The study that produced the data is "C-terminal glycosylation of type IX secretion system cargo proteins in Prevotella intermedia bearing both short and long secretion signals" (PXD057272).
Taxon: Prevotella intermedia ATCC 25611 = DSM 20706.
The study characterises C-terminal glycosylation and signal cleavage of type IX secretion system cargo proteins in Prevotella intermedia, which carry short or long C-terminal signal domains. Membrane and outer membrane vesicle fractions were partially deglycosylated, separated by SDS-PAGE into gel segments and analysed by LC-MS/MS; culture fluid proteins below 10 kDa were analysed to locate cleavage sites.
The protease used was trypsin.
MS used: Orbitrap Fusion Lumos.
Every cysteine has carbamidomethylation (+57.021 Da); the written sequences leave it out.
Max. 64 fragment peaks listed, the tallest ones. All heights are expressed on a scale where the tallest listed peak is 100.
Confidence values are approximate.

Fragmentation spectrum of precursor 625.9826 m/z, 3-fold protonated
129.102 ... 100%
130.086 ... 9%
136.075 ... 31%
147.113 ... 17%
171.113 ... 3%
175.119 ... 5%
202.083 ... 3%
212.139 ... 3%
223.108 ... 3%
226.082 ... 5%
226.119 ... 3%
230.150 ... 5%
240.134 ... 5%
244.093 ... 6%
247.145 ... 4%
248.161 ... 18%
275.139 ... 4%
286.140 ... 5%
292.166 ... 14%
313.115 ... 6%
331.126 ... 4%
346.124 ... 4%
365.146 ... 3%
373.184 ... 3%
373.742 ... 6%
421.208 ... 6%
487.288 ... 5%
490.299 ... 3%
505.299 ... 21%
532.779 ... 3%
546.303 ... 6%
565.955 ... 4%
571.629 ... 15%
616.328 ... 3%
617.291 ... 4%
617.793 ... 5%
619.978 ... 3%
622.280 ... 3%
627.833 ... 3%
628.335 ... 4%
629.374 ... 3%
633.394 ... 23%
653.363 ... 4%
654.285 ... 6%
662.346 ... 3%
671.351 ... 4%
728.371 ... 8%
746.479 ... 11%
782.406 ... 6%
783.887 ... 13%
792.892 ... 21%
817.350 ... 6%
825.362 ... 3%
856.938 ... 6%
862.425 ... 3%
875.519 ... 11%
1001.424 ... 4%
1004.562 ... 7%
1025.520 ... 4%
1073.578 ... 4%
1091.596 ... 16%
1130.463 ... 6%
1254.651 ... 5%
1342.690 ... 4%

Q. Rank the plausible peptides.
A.
  YKENSYSEEIKGTVTK: 99%

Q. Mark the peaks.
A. y1-H2O at 129.10, y1-NH3 at 130.09, Y immonium at 136.08, y1 at 147.11, int(NS) at 202.08, int(EN-H2O) at 226.08, y2-H2O at 230.15, int(EN) at 244.09, y2 at 248.16, b2-NH3 at 275.14, b2 at 292.17, int(ENS-H2O) at 313.12, int(ENS) at 331.13, int(SEE) at 346.12, int(NSY) at 365.15, y7(2+) at 373.74, b3 at 421.21, y5-H2O at 487.29, y5 at 505.30, y10(2+) at 546.30, y15(3+) at 571.63, precursor-H2O(3+) at 619.98, b5 at 622.28, y11(2+) at 627.83, y11(2+)+i at 628.34, y6 at 633.39, y12-H2O(2+) at 662.35, y12(2+) at 671.35, y13(2+) at 728.37, y7 at 746.48, y14-H2O(2+) at 783.89, y14(2+) at 792.89, y15(2+) at 856.94, y8 at 875.52, b8 at 1001.42, y9 at 1004.56, y10-H2O at 1073.58, y10 at 1091.60, b9 at 1130.46, y11 at 1254.65